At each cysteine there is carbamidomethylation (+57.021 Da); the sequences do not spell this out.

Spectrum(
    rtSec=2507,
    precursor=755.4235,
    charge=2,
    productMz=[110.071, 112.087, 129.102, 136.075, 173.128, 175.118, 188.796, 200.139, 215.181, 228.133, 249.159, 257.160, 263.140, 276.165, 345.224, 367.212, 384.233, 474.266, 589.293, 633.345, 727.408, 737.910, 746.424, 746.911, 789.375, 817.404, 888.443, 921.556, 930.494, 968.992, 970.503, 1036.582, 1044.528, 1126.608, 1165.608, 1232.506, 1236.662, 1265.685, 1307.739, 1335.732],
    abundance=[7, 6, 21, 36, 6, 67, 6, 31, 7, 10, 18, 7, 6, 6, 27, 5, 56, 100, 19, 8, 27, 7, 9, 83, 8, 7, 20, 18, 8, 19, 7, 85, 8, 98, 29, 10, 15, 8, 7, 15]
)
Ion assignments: 175.118 y1; 345.224 y3; 474.266 y4; 589.293 y5; 817.404 y7; 930.494 y8; 1126.608 y10; 228.133 b2; 384.233 b3; 921.556 b8; 1036.582 b9; 1165.608 b10; 1236.662 b11; 1335.732 b12; 257.160 y2-NH3; 1265.685 y11-NH3; 633.345 y11-NH3 2+; 367.212 b3-NH3; 200.139 a2; 746.424 p-H2O 2+; 746.911 p-NH3 2+; 112.087 immonium R-NH3
Plausible peptides:
- NIRPVIVEDEAVR [very high, 99%]
Modified residues: none | Formula: C65H112N20O21 | Calculated mass: 1508.8311 Da | Bonds covered: 9 of 12 | Organism: Nasonia vitripennis | Order not fixed by the main ion series: N1-I2, P4-V5, V7-E8

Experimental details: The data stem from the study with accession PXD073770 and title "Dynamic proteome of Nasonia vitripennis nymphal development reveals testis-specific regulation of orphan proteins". In terms of species, the sample is from Nasonia vitripennis. Enzyme used for proteolysis: trypsin. Measured on Q Exactive HF.